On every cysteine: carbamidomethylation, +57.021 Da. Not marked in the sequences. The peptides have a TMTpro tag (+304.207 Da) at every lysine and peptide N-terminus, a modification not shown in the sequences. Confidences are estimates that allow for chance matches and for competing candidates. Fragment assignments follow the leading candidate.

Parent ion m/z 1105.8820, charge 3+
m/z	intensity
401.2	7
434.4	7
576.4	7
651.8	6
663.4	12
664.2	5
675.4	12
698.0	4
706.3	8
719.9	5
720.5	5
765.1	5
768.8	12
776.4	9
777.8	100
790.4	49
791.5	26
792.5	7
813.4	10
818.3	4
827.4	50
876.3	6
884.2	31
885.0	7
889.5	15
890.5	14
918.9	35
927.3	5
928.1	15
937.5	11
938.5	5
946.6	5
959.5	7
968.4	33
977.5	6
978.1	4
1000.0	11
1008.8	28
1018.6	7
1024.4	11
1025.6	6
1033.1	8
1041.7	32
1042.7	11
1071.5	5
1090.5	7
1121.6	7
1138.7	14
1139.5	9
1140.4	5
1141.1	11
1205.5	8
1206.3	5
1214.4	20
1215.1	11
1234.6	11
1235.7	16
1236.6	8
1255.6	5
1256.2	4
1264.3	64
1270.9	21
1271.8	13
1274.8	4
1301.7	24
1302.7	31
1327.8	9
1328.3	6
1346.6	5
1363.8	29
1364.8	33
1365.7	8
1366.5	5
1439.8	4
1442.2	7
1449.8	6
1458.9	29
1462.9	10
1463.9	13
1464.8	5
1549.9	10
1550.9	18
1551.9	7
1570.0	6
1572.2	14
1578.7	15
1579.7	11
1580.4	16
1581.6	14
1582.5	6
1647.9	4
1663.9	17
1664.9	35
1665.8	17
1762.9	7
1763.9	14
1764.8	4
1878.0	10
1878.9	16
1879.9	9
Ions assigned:
401.2 y3+ +LLR
663.4 y5+ +FD
776.4 y6+ +I
889.5 y7+ +I
1018.6 y8+ +E
1234.6 y10+ +ES
1363.8 y11+ +E
1462.9 y12+ +V
1549.9 y13+ +S
1663.9 y14+ +N
1762.9 y15+ +V
1878.0 y16+ +D
434.4 b1+ +E
576.4 b3+ +AA
675.4 b4+ +V
790.4 b5+ +D
937.5 b6+ +F
1024.4 b7+ +S
1138.7 b8+ +N
1301.7 b9+ +Y
719.9 b10++ +H
777.8 b11++ +D
827.4 b12++ +V
884.2 b13++ +N
1041.7 b16++ +SVE
1214.4 b19++ +ESE
1270.9 b20++ +I
1121.6 b8-NH3+
664.2 y5+ isotope
791.5 b5+ isotope
938.5 b6+ isotope
1025.6 b7+ isotope
1139.5 b8+ isotope
Candidate sequences:
#1 EAAVDFSNYHDVNSVEESEIIFDLLR: 99%
Formula: C141[13C]7H224N34[15N]2O50; Precursor mass error: -0.8 ppm; Matched intensity: 43%; Bond coverage: 20 of 25; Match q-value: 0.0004; Protein: Rod cGMP-specific 3',5'-cyclic phosphodiesterase subunit alpha (Pde6a, P27664); Taxon: Mus musculus; Order not shown by the fragments: E17-S18, F22-D23, L24-R26

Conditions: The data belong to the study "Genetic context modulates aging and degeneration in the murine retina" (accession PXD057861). The sample comes from Mus musculus. Proteomics part of a multi-omics study of retinal aging across nine genetically diverse mouse strains (C57BL/6J, 129S1/SvImJ, NZO/HlLtJ, WSB/EiJ, CAST/EiJ, PWK/PhJ, NOD/ShiLtJ, A/J, BALB/cJ) at 4, 12 and 18+ months in both sexes. Retinal samples were randomized into TMTpro 16-plex multiplexes with a pooled carrier channel, so each run mixes strains and ages. Conditions of this sample: material: retina; mixed conditions: nine mouse strains at 4, 12 and 18 months, both sexes, plus pooled carrier channel. Digestion of the proteins employed trypsin. Acquisition: CID on Orbitrap Eclipse. Low-resolution MS/MS; allow 0.5 m/z on fragment masses.